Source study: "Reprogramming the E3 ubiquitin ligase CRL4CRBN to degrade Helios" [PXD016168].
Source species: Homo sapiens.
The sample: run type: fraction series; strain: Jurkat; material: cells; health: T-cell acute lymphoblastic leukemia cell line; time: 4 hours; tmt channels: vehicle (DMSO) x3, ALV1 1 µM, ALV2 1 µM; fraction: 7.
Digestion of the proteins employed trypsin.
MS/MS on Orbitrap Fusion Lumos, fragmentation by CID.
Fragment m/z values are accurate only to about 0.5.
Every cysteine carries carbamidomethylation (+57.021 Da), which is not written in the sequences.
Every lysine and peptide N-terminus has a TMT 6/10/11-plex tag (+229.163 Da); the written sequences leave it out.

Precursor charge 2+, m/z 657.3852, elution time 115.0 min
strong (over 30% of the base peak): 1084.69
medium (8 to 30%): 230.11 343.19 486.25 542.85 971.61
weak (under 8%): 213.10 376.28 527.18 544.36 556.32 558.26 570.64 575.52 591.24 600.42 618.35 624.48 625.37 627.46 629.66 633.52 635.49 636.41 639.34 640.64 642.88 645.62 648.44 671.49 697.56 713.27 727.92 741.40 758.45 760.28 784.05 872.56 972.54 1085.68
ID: GVTIASGGVLPN
P(correct): 0.99
Other possibilities: none close
Theoretical neutral mass: 1312.7554 Da
Bonds covered: 6 of 11
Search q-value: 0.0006
Protein's organism: Homo sapiens
Cleavage: one end was not made by the enzyme
Assignments: 230.11 (y2), 343.19 (y3), 600.42 (b4), 671.49 (b5), 758.45 (b6), 872.56 (b8), 971.61 (b9), 1084.69 (b10), 213.10 (y2-NH3), 625.37 (y7-H2O), 648.44 (precursor-H2O++), 972.54 (b9 isotope), 1085.68 (b10 isotope)